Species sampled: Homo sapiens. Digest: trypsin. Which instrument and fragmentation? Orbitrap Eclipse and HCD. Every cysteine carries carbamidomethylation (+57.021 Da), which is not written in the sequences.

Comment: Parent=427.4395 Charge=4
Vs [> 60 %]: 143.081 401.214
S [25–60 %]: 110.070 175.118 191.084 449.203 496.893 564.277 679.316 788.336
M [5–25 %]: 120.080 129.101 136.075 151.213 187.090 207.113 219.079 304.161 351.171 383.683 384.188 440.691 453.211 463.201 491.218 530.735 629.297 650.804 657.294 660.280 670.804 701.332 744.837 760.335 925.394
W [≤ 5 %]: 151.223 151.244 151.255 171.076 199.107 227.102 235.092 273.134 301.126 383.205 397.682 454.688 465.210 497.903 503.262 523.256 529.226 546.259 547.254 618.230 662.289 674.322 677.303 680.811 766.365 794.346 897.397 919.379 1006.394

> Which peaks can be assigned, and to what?
175.118 is y1 +R; 304.161 is y2 +E; 401.214 is y3 +P; 564.277 is y4 +Y; 701.332 is y5 +H; 351.171 is y5²⁺; 650.804 is y10²⁺; 679.316 is y11²⁺ +G; 453.211 is y11³⁺; 744.837 is y12²⁺ +M; 496.893 is y12³⁺; 219.079 is b2 +SM; 1006.394 is b9; 383.205 is y3-H2O; 384.188 is y3-NH3; 546.259 is y4-H2O; 547.254 is y4-NH3; 670.804 is y11-NH3²⁺; 191.084 is a2; 199.107 is PE-CO internal; 227.102 is PE internal; 110.070 is imm(H); 136.075 is imm(Y)

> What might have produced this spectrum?
SMMGEREGQHYPER - secure